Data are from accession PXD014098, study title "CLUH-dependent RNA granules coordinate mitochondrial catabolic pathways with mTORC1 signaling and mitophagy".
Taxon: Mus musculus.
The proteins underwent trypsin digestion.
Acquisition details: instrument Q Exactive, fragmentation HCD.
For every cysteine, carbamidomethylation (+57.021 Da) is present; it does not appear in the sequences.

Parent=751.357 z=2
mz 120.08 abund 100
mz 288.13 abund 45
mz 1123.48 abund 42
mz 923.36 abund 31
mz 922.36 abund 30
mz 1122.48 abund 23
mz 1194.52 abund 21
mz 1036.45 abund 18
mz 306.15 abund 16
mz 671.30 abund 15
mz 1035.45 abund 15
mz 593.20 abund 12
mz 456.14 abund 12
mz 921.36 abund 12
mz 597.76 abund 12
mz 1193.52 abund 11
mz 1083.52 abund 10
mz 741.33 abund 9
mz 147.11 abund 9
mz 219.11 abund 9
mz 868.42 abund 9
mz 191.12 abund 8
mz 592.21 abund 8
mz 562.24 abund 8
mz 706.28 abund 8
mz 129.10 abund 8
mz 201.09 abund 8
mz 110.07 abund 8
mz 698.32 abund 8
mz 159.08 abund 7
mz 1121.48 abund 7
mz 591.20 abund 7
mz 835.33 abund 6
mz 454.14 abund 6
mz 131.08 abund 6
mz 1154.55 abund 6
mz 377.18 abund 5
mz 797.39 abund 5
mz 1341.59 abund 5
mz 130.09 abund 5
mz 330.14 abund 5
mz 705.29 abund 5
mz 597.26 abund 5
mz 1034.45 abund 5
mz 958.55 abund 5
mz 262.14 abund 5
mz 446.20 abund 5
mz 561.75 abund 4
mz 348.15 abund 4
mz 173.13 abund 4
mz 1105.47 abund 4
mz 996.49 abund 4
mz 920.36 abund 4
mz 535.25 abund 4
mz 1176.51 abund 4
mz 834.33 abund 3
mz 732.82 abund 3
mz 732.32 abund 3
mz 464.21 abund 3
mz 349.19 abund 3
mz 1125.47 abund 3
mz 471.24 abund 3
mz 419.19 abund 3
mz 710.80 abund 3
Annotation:
120.08  imm F
129.10  y1-H2O
130.09  y1-NH3
147.11  y1
201.09  b2
288.13  internal FAS-H2O
306.15  internal FAS
330.14  b3-H2O
348.15  b3
377.18  internal AFAS
419.19  b4
535.25  y4
698.32  y5
797.39  y6
868.42  y7
996.49  y8
1083.52  y9
1154.55  y10
Sequences that fit:
#1 EAFASQAVYCVEK: 98%
Theoretical neutral mass: 1500.6919 Da | Cleavages seen: 9 of 12 | Precursor neutral mass: 1500.699 Da | Peptide ends: one end was not made by the enzyme | Residues whose order the peaks leave open: E1-A2, C10-E12